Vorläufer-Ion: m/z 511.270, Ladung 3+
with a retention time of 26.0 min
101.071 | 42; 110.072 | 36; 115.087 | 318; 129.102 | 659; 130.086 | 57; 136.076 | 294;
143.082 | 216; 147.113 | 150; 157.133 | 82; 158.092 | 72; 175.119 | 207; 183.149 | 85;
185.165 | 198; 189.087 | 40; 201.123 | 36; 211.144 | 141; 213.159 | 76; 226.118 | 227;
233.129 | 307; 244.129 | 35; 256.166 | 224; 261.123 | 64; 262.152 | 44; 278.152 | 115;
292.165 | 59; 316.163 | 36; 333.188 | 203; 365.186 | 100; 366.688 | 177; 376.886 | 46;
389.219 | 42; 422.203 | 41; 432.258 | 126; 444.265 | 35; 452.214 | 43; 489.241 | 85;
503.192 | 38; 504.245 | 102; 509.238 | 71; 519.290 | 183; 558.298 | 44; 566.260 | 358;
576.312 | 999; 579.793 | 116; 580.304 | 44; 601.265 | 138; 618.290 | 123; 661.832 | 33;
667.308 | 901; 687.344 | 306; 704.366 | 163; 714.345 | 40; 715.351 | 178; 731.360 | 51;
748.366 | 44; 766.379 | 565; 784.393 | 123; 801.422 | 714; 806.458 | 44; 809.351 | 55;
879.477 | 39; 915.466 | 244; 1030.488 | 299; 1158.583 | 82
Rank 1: IPYKDNPQGSVASR (99%)
Elemental formula: C66H106N20O22
Calculated monoisotopic mass: 1530.7791 Da
Matched intensity: 51%
Cleavages seen: 12 of 13
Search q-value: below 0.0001
Residues the ladder does not order: I1-P2
Explained peaks: immonium Q = 101.07; immonium Y = 136.08; y1-17 = 158.09; y1 = 175.12; a2 = 183.15; b2 = 211.14; int PQ = 226.12; int PY-28 = 233.13; int KD = 244.13; int PY = 261.12; y2 = 262.15; int YK = 292.17; y3-17 = 316.16; y3 = 333.19; int PYK = 389.22; y4 = 432.26; int PYKD = 504.25; y5 = 519.29; y6-18 = 558.30; y6 = 576.31; y11^2 = 579.79; int PYKDN = 618.29; y7-17 = 687.34; y7 = 704.37; b6-17 = 714.35; y8-17 = 784.39; y8 = 801.42; y9 = 915.47; y10 = 1030.49; y11 = 1158.58
Probably co-isolated: AAIVTGGSSMK [z=2] - b2 = 143.08; y1 = 147.11; b3 = 256.17; y2 = 278.15; y3 = 365.19; y4 = 452.21; y5 = 509.24; y6 = 566.26; y7 = 667.31; y8 = 766.38

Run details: Experimental condition: material: cell pellet. Proteins were digested with trypsin. The mass spectrometer used for acquisition was Q Exactive.